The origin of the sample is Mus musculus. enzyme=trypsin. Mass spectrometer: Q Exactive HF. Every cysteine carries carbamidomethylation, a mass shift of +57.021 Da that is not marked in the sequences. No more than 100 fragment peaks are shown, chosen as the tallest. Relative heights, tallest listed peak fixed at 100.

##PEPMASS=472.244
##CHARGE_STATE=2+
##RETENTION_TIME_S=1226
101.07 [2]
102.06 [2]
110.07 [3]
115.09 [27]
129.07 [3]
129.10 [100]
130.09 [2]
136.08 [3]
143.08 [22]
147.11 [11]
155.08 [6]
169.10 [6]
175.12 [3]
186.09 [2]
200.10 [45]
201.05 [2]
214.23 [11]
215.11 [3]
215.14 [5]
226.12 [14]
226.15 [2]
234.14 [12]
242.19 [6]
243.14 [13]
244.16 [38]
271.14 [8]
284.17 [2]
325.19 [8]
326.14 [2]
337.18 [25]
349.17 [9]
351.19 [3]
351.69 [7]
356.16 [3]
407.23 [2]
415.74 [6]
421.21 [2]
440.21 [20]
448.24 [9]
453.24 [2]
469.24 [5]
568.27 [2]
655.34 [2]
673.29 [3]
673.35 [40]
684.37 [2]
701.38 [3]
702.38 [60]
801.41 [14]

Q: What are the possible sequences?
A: {"AAGAPQVN(+0.98)SK": "99%"}

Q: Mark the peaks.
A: 101.07 is Q immonium; 115.09 is a2+; 129.10 is y1-H2O+; 130.09 is y1-NH3+; 143.08 is b2+; 147.11 is y1+; 200.10 is b3+; 226.12 is internal GAP; 234.14 is y2+; 243.14 is a4+; 271.14 is b4+; 325.19 is internal PQV; 337.18 is y6++; 349.17 is y3+; 440.21 is internal PQVN(+0.98); 448.24 is y4+; 655.34 is y6-H2O+; 673.35 is y6+; 801.41 is y8+

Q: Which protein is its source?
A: Neurabin-2 (Ppp1r9b, Q6R891), residues 233 to 242.

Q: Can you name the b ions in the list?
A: b2, b3 and b4.